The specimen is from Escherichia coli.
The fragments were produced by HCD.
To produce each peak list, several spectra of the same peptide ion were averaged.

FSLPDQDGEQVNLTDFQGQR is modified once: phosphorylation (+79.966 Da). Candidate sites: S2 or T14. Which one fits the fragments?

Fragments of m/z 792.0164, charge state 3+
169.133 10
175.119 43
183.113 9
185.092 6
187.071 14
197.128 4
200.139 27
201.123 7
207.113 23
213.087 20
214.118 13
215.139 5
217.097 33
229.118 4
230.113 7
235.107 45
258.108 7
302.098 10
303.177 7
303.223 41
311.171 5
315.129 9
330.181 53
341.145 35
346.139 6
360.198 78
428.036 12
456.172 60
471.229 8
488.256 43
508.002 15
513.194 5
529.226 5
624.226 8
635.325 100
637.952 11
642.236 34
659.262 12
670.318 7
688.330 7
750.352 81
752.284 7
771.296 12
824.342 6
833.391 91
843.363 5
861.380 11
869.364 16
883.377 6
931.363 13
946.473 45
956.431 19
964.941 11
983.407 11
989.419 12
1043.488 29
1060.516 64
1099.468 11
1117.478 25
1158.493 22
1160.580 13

It is on T14, making the peptide FSLPDQDGEQVNLT[+79.9663]DFQGQR. Putting the modification on T14 matches b2 at 235.107, b10 at 1117.478 and y9 at 1158.493; putting it on S2 does not.

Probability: 0.99
Fragment assignments: 635.33 [y5], 833.39 [y7-H3PO4], 750.35 [y6], 360.20 [y3], 1060.52 [y9-H3PO4], 456.17 [internal-PDQD], 330.18 [b3-H2O], 946.47 [y8-H3PO4], 235.11 [b2], 488.26 [y4], 175.12 [y1], 341.15 [internal-PDQ], 642.24 [internal-PDQDGE], 217.10 [b2-H2O], 1117.48 [b10], 207.11 [a2], 1158.49 [y9], 213.09 [internal-PD], 187.07 [internal-GE], 214.12 [internal-VN], 931.36 [y7], 989.42 [b9], 964.94 [y17-H3PO4²⁺], 1099.47 [b10-H2O], 302.10 [internal-DGE], 315.13 [internal-GEQ], 183.11 [internal-SL-H2O], 471.23 [y4-NH3], 258.11 [internal-EQ], 230.11 [internal-EQ-CO], 670.32 [b6-H2O], 688.33 [b6], 303.18 [y2], 201.12 [internal-SL], 185.09 [internal-PD-CO], 513.19 [internal-PDQDG]